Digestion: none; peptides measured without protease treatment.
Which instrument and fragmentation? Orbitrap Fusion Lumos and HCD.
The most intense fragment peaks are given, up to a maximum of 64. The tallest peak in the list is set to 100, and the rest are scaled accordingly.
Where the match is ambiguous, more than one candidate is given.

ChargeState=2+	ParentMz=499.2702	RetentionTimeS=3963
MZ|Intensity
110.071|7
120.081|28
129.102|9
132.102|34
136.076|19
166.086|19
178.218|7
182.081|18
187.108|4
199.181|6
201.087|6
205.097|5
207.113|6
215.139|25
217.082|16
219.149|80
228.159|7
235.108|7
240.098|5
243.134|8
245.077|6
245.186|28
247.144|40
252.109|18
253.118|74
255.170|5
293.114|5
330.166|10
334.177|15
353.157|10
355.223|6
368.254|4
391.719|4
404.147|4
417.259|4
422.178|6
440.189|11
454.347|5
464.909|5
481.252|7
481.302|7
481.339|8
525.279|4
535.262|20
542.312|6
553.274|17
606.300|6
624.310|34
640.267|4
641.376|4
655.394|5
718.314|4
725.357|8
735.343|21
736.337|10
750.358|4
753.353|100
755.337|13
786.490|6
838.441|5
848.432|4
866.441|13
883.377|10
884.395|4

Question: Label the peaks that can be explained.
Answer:
132.102  y1
245.186  y2
252.109  b2
353.157  b3
440.189  b4
553.274  b5
624.310  b6
753.353  b7
866.441  b8
422.178  b4-H2O
535.262  b5-H2O
606.300  b6-H2O
735.343  b7-H2O
848.432  b8-H2O
525.279  a5
725.357  a7
838.441  a8
110.071  Imm-H

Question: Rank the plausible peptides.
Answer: NHTSIAELI [99%]

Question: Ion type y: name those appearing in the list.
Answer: y1 and y2.